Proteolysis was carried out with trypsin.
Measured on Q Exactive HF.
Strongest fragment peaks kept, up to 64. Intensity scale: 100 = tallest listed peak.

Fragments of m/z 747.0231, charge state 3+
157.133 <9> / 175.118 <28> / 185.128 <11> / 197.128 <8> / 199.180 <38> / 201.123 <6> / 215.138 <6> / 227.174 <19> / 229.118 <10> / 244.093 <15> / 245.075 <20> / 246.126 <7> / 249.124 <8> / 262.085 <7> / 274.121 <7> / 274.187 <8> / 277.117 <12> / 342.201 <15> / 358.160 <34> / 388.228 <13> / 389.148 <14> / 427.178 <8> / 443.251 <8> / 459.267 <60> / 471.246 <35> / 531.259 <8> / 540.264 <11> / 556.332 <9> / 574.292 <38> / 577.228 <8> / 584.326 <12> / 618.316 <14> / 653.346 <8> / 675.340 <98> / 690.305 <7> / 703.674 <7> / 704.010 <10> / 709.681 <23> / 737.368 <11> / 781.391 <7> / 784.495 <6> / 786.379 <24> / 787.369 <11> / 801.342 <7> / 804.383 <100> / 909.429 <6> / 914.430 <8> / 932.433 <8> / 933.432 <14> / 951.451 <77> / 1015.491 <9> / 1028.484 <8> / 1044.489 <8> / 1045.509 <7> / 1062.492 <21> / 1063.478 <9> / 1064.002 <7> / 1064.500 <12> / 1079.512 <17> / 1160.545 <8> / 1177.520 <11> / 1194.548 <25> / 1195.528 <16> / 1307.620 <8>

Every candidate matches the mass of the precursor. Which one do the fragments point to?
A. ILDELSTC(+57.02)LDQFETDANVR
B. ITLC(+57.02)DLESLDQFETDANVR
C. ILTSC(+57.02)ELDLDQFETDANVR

Option: A; peptide: ILDELSTC(+57.02)LDQFETDANVR. Matched fragment ions of the b and y series: 20 for A, 17 for B and 17 for C.

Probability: 0.99
Ion assignments: 804.383 is y7, 675.340 is y6, 951.451 is y8, 459.267 is y4, 199.180 is a2, 574.292 is y5, 471.246 is b4, 358.160 is int(LDE), 175.118 is y1, 1194.548 is y10, 786.379 is y7-H2O, 1062.492 is y9-NH3, 245.075 is int(DE), 227.174 is b2, 1079.512 is y9, 244.093 is int(DQ), 342.201 is b3, 933.432 is y8-H2O, 389.148 is int(C(+57.02)LD), 388.228 is y3, 584.326 is b5, 277.117 is int(FE), 1177.520 is y10-NH3, 540.264 is y9²⁺, 229.118 is int(LD), 556.332 is a5, 1063.478 is y18²⁺, 1160.545 is b10, 274.187 is y2, 932.433 is b8, 443.251 is a4, 653.346 is b6-H2O, 914.430 is b8-H2O, 531.259 is y9-H2O²⁺, 1307.620 is y11, 249.124 is int(FE-CO), 246.126 is int(C(+57.02)L-CO), 274.121 is int(C(+57.02)L), 1045.509 is b9, 262.085 is int(TC(+57.02)), 201.123 is int(LS)